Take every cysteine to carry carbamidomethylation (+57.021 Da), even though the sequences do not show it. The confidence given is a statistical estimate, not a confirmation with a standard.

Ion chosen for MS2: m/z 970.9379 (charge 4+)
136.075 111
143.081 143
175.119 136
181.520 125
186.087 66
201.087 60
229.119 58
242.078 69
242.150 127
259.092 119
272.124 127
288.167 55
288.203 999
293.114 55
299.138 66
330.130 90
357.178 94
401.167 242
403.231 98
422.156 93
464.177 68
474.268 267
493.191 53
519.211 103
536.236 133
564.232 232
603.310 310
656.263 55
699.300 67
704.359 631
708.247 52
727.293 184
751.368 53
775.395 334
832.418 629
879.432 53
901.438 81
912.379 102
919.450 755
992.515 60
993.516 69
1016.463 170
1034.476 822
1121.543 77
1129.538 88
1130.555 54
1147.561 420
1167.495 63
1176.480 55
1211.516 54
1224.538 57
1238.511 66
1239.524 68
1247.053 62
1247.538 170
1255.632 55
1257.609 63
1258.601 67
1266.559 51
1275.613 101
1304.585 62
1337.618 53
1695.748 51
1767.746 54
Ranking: {"AAEEYYGQDEDTGGQQTEQHLAALQLDSGATEADIR": "very high, 99%"}
Modified residues: none; Formula: C161H246N46O66; Calculated monoisotopic mass: 3879.7307 Da; Precursor error: -2.1 ppm; Explained intensity: 82%; Bond coverage: 19 of 35; Protein: DnaJ domain-containing protein (TGME49_232050, A0A125YZM0); Protein positions: 184-219; Observed mass: 3879.722 Da; Order not fixed by the main ion series: G7-Q8, D9-A22, A23-L24
Matched peaks:
y1	175.12
y2	288.20
y3	403.23
y4	474.27
y5	603.31
y6	704.36
y7	775.40
y8	832.42
y9	919.45
y10	1034.48
y11	1147.56
y12	1275.61
b2	143.08
b3	272.12
b4	401.17
b5	564.23
b6	727.29
b8	912.38
b22++	1211.52
y9-H2O	901.44
y10-H2O	1016.46
y12-H2O	1257.61
y12-NH3	1258.60
b23-NH3++	1238.51
a5	536.24
a6	699.30
int(GQ)	186.09
int(AE)	201.09
int(LD)	229.12
int(LQ)	242.15
int(EE)	259.09
int(EY)	293.11
int(AEE)	330.13
int(QLD)	357.18
int(EEY)	422.16
int(YGQD)	464.18
int(AEEY)	493.19
Y immonium	136.08

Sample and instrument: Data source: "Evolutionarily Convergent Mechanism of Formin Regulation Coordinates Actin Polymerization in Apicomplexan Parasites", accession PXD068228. Origin (species): Toxoplasma gondii ME49. The sample: strain: ME49; extract: in-gel tryptic digest. Peptides were generated by digestion with trypsin. Analysis was carried out on Orbitrap Eclipse.